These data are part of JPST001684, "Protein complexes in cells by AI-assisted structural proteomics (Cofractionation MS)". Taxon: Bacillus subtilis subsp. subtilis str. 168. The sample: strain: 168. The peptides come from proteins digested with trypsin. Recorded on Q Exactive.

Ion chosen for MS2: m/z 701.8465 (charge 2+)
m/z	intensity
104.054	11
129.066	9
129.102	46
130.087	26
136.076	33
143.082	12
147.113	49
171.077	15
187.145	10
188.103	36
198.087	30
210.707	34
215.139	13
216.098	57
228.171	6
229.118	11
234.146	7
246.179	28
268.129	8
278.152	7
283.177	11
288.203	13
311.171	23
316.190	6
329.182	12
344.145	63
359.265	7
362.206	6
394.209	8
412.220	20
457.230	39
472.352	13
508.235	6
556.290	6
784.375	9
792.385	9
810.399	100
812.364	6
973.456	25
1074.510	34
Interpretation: NTLTYPSTYQSK (confidence 99%)
Modified residues: none
Elemental formula: C62H95N15O22
Theoretical neutral mass: 1401.6776 Da
Precursor error: +0.6 ppm
Bond coverage: 7 of 11
From protein: Flagellar hook-associated protein 2 (fliD, P39738)
Residues: 63-74
Precursor neutral mass: 1401.678 Da
Peak identities:
147.113  y1 +K
234.146  y2 +S
362.206  y3 +Q
810.399  y7
973.456  y8 +Y
1074.510  y9 +T
216.098  b2 +NT
329.182  b3 +L
129.102  y1-H2O
130.087  y1-NH3
508.235  y4-NH3
792.385  y7-H2O
198.087  b2-H2O
311.171  b3-H2O
412.220  b4-H2O
188.103  a2
187.145  internal-TL-CO
215.139  internal-TL
136.076  Y immonium